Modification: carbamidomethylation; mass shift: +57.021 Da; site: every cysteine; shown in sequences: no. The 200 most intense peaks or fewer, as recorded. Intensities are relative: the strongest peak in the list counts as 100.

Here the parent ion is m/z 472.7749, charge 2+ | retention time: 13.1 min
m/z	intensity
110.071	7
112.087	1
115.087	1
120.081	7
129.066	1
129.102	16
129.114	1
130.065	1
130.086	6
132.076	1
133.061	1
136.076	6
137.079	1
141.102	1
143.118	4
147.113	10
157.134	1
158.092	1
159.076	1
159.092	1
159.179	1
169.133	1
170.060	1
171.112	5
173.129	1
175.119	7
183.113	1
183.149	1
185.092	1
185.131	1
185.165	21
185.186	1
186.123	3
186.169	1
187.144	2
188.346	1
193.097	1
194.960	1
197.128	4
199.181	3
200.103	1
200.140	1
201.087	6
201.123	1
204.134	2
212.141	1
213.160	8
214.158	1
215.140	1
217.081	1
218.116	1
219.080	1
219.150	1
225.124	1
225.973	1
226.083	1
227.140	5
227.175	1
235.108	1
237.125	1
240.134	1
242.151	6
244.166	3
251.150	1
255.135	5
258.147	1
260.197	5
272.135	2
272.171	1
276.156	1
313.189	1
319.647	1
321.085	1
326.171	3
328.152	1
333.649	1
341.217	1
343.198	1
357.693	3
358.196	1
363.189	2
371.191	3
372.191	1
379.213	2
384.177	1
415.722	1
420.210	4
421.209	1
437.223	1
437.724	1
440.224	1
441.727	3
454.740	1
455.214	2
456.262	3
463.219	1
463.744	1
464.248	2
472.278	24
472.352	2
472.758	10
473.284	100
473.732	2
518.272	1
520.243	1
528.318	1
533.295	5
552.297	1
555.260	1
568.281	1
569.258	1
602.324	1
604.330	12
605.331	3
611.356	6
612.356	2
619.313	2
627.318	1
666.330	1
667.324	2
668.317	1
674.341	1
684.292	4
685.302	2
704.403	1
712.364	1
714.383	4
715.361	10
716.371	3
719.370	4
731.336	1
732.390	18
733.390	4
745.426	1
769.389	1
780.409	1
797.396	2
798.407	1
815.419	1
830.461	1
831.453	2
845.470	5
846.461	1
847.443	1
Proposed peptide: VLQALGSEK
Confidence: confident
Calculated monoisotopic mass: 943.5338 Da | Order taken from the database: none
Interpreted peaks: 147.11: y1, 276.16: y2, 363.19: y3, 420.21: y4, 533.30: y5, 604.33: y6, 732.39: y7, 845.47: y8, 213.16: b2, 341.22: b3, 129.10: y1-H2O, 130.09: y1-NH3, 258.15: y2-H2O, 714.38: y7-H2O, 715.36: y7-NH3, 357.69: y7-H2O^2, 185.17: a2, 242.15: int ALG, 313.19: int LQA, 186.17: a2 13C, 358.20: y7-H2O^2 13C, 605.33: y6 13C, 716.37: y7-NH3 13C, 733.39: y7 13C

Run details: The origin of the sample is Scophthalmus maximus. The sample: material: liver lipid droplets; time: 48 hours post-injection; treatment: PBS injection (control). Digestion of the proteins employed trypsin. The measurements used Q Exactive HF as the mass spectrometer and HCD for fragmentation.